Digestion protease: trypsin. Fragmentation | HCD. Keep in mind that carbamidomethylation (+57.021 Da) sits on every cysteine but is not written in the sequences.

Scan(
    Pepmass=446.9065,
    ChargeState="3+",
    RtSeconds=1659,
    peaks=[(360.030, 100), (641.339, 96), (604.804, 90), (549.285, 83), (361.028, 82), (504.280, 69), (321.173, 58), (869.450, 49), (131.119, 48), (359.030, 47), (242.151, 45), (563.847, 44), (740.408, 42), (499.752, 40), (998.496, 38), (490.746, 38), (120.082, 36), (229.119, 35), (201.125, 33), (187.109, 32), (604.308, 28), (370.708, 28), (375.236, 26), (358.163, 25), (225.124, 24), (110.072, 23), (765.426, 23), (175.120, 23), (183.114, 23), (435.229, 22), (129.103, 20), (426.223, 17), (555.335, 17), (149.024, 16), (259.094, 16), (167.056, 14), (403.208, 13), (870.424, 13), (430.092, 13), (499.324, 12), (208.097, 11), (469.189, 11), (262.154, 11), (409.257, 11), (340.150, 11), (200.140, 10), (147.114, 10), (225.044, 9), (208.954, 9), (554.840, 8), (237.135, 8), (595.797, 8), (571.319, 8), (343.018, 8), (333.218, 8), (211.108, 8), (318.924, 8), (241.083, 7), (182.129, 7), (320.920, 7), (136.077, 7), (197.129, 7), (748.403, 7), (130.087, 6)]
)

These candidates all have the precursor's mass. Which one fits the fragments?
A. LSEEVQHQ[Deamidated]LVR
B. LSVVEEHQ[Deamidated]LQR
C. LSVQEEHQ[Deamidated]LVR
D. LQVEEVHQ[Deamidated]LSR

LQVEEVHQ[Deamidated]LSR, listed as D.

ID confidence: 99%
Peak labels:
* 110.072 = H immonium
* 175.120 = y1
* 183.114 = LS-H2O internal
* 201.125 = LS internal
* 211.108 = VE-H2O internal
* 225.124 = b2-NH3
* 229.119 = VE internal
* 237.135 = VH internal
* 241.083 = EE-H2O internal
* 242.151 = b2
* 259.094 = EE internal
* 262.154 = y2
* 321.173 = y5^2+
* 340.150 = VEE-H2O internal
* 358.163 = VEE internal
* 370.708 = y6^2+
* 375.236 = y3
* 426.223 = y7-H2O^2+
* 435.229 = y7^2+
* 490.746 = y8-H2O^2+
* 499.752 = y8^2+
* 504.280 = y4
* 549.285 = y9^2+
* 604.308 = y10-H2O^2+
* 604.804 = y10-NH3^2+
* 641.339 = y5
* 740.408 = y6
* 869.450 = y7
* 998.496 = y8